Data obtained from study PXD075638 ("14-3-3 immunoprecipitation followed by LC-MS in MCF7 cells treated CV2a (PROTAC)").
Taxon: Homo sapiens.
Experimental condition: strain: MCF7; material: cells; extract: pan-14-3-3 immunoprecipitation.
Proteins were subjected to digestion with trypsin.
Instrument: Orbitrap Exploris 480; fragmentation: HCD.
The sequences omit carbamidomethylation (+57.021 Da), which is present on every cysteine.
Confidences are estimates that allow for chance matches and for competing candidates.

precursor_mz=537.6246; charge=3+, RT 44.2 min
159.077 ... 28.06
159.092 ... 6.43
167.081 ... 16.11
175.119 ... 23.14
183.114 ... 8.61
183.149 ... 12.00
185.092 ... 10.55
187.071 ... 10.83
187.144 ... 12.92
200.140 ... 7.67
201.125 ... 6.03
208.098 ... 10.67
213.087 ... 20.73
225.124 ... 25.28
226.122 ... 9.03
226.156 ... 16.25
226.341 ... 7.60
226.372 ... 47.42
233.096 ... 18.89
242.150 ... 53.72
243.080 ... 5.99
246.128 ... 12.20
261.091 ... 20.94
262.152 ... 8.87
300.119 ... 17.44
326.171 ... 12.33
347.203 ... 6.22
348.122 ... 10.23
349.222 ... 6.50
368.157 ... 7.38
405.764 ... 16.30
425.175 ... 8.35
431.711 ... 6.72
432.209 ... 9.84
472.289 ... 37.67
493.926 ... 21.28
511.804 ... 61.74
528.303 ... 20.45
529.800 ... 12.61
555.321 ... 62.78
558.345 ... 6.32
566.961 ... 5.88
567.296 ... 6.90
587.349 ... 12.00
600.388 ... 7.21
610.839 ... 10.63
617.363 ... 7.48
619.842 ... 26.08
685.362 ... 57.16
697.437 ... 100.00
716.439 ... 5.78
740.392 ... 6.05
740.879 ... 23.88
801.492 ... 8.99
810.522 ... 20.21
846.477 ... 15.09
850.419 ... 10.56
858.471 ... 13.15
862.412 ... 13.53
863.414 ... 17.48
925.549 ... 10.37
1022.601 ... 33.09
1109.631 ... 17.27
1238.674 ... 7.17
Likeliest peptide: LQMESPDLPKPLSR
Estimated confidence: 99%
Mods: none
Chemical formula: C70H119N19O22S
Monoisotopic mass: 1609.8498 Da
Precursor mass error: +1.4 ppm
Intensity explained: 67%
Source protein: Cyclin-dependent kinase 18 (CDK18, Q07002)
Position in protein: 113-126
Taxon: Homo sapiens
Neutral mass: 1609.852 Da
Residues whose order the peaks leave open: L1-Q2, P11-L12
Ion assignments: y1 = 175.119, y2 = 262.152, y4 = 472.289, y5 = 600.388, y6 = 697.437, y6(2+) = 349.222, y7 = 810.522, y7(2+) = 405.764, y8 = 925.549, y9 = 1022.601, y9(2+) = 511.804, y10 = 1109.631, y10(2+) = 555.321, y11 = 1238.674, y11(2+) = 619.842, y12(2+) = 685.362, b2 = 242.150, y11-18(2+) = 610.839, y13-18(2+) = 740.392, y13-17(2+) = 740.879, b2-17 = 225.124, int SP-18 = 167.081, int LS-18 = 183.114, int SP = 185.092, int LS = 201.125, int PD = 213.087, int PK = 226.156, int ME-28 = 233.096, int ME-18 = 243.080, int ME = 261.091, int SPD = 300.119, int PDL = 326.171, int MES = 348.122